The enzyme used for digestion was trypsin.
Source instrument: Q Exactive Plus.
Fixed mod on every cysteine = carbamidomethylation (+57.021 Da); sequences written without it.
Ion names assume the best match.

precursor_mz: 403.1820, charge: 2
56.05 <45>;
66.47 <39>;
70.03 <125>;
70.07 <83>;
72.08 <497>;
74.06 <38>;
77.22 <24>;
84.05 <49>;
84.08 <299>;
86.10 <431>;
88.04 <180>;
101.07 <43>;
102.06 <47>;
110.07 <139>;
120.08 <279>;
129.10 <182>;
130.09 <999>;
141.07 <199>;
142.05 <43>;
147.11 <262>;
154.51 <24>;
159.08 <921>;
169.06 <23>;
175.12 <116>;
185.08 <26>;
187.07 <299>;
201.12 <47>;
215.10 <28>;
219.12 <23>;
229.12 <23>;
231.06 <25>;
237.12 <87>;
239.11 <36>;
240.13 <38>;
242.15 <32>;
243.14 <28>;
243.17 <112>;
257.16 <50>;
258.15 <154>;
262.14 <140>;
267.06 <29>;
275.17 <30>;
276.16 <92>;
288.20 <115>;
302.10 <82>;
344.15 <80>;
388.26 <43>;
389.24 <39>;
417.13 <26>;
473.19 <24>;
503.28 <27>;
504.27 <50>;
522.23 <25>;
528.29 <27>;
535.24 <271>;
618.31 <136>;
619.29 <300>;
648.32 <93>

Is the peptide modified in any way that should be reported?
No reportable modification.

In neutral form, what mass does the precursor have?
804.349 Da = 2 × (m/z − 1.00728).

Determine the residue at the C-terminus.
K = lysine.

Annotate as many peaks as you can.
147.11: y1+ +K
389.24: y3+ +LE
504.27: y4+ +D
619.29: y5+ +D
187.07: b2+ +DA
302.10: b3+ +D
417.13: b4+ +D
129.10: y1-H2O+
130.09: y1-NH3+
258.15: y2-H2O+
169.06: b2-H2O+
88.04: a1+
159.08: a2+
201.12: internal-DL-CO
229.12: internal-DL
231.06: internal-DD
243.14: internal-LE
344.15: internal-DDL
473.19: internal-DDLE
84.05: Imm-E-H2O
84.08: Imm-K-NH3
86.10: Imm-L/I
102.06: Imm-E

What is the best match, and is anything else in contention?
DADDLEK
Match confidence: 98%

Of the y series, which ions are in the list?
y1, y3, y4 and y5.

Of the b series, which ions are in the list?
b2, b3 and b4.